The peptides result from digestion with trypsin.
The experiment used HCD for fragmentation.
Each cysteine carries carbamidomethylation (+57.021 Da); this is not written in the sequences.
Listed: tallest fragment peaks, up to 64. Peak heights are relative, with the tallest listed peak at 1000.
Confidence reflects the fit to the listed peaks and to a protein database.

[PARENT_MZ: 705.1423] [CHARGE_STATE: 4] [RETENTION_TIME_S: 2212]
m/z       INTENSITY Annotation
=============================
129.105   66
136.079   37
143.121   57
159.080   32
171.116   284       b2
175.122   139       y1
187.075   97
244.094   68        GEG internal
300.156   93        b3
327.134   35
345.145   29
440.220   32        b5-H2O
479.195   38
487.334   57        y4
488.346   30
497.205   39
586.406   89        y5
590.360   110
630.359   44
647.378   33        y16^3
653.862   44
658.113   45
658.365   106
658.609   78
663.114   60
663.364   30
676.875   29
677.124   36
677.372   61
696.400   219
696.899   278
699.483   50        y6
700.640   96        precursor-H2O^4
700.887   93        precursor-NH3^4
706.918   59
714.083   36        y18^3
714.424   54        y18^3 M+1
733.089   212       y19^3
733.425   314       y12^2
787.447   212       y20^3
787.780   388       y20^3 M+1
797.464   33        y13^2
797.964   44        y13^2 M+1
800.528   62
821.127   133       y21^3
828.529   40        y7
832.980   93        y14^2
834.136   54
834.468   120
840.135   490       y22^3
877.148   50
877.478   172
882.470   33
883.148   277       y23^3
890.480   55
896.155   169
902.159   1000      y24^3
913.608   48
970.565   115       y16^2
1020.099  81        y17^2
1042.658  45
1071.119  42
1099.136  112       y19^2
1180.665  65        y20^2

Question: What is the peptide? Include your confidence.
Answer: IGEGTYGTVFKAKNRETHEIVALKR
Conf.: 0.99
Runners-up: none